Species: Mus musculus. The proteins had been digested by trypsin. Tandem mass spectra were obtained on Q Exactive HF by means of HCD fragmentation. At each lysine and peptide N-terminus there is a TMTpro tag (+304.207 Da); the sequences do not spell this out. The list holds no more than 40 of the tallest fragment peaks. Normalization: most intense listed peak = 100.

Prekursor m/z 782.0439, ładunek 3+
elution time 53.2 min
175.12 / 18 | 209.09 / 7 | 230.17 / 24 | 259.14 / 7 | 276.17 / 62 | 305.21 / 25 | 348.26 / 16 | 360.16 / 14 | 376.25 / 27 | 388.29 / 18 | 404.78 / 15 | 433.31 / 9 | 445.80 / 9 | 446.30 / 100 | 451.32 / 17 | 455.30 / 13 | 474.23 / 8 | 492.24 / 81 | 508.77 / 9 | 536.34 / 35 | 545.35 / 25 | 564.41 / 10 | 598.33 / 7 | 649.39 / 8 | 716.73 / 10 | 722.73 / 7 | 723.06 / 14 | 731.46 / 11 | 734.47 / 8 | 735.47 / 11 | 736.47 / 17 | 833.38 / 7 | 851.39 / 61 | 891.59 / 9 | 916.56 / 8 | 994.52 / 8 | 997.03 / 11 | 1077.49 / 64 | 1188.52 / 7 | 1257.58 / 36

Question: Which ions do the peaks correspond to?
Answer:
175.12  y1 +R
276.17  y2 +T
492.24  y4 +SE
851.39  y7 +PFD
1077.49  y9 +PE
376.25  b1 +A
404.78  b2^2 +K
259.14  y2-NH3
474.23  y4-H2O
833.38  y7-H2O
1257.58  y11-H3PO4
891.59  b3-H3PO4
446.30  b3-H3PO4^2
348.26  a1
360.16  PFD internal
305.21  intact tag

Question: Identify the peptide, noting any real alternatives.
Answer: AKT[Phospho]PT[Phospho]PEPFDSETR
Estimated probability: 0.99

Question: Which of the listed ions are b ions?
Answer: b1 and b2.

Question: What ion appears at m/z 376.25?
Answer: mz=376.25; ion=b1; description=the first residue (A), charge 1+

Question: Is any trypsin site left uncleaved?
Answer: The enzyme failed to cut after K2, giving a count of 1.

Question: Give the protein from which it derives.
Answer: Nuclear receptor-binding protein 2 (Nrbp2, Q91V36), residues 405 to 418.